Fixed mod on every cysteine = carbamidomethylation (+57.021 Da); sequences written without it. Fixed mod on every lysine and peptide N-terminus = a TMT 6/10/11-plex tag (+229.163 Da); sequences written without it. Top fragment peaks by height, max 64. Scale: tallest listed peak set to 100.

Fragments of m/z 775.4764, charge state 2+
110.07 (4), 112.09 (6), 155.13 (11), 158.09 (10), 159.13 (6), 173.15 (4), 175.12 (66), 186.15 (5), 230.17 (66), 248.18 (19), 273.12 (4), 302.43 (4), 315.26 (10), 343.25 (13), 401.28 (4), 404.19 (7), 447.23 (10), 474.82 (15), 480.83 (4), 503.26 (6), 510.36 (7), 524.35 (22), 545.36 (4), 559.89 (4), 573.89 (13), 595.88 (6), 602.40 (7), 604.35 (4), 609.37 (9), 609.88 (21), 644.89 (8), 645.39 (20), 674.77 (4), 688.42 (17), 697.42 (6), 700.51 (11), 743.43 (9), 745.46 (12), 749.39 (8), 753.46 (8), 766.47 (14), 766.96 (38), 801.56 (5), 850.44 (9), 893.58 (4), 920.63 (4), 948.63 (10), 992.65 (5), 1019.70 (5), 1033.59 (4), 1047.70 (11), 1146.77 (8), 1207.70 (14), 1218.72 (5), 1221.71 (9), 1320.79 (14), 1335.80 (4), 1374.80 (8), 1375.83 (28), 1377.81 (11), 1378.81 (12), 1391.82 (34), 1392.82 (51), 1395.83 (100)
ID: IKTFVVGGDR [secure]
Modified residues: only the fixed ones; Mass error: -0.7 ppm; Bond coverage: 8 of 9; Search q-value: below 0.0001; Taxon: Synechococcus sp.; Observed mass: 1548.938 Da
Interpreted peaks:
112.09: imm. R-NH3
158.09: y1-NH3
175.12: y1
230.17: whole tag
273.12: y2-NH3
315.26: a1
343.25: b1
404.19: y4
503.26: y5
524.35: b5^2
573.89: b6^2
602.40: b7^2
604.35: y9^2
688.42: b9^2
700.51: b2
749.39: y7
766.47: precursor-H2O^2
766.96: precursor-NH3^2
801.56: b3
850.44: y8
920.63: a4
948.63: b4
1019.70: a5
1047.70: b5
1146.77: b6
1207.70: y9
1375.83: b9

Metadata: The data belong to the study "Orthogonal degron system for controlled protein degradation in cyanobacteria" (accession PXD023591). The analysed material came from Synechococcus elongatus PCC 7942 = FACHB-805. Experimental condition: strain: PCC 7942; method: TMT labelling, nanoLC-MS/MS Q Exactive HF-X, HCD DDA; mixed conditions: uninduced, 2 h induced, 4 h induced degron system (3 replicates each). Digestion was done with trypsin.